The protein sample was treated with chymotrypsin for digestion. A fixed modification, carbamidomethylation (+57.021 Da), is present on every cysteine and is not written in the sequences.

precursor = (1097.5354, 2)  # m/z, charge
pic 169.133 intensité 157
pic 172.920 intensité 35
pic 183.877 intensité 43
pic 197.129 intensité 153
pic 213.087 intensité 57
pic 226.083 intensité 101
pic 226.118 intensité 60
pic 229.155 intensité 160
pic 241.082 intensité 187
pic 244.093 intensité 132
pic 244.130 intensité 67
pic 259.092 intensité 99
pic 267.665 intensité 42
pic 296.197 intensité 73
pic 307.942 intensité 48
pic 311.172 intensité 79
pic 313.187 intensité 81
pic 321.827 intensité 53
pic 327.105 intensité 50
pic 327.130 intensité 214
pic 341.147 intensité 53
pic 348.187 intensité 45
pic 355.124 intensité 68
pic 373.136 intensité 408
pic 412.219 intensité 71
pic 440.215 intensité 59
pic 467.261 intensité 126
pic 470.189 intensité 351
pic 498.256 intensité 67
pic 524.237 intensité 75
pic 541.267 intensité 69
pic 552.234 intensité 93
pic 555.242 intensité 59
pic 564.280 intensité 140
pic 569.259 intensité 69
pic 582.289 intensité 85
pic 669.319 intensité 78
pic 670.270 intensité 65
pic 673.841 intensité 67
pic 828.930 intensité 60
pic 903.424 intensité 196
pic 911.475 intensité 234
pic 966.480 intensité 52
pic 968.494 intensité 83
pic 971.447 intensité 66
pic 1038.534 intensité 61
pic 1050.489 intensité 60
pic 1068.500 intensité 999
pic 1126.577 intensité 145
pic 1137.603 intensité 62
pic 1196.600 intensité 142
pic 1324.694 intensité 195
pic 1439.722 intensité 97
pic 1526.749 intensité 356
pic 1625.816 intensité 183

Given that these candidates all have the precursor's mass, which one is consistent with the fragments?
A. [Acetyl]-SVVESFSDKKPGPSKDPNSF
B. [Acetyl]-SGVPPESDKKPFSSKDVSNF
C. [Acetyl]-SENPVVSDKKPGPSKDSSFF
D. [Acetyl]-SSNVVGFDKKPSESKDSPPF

C fits best.

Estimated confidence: 0.99
Fragment matches: 971.45 y9, 1068.50 y10, 1196.60 y11, 1324.69 y12, 1439.72 y13, 1526.75 y14, 1625.82 y15, 911.48 y17^2, 968.49 y18^2, 259.09 b2, 373.14 b3, 470.19 b4, 569.26 b5, 1126.58 b10, 1050.49 y10-18, 241.08 b2-18, 355.12 b3-18, 552.23 b5-17, 541.27 a5, 169.13 int PV-28, 197.13 int PV, 226.08 int EN-18, 244.09 int EN, 244.13 int DK, 296.20 int PVV, 311.17 int NPV, 313.19 int PSK, 341.15 int ENP, 440.22 int ENPV, 467.26 int PGPSK, 498.26 int PVVSD, 582.29 int PGPSKD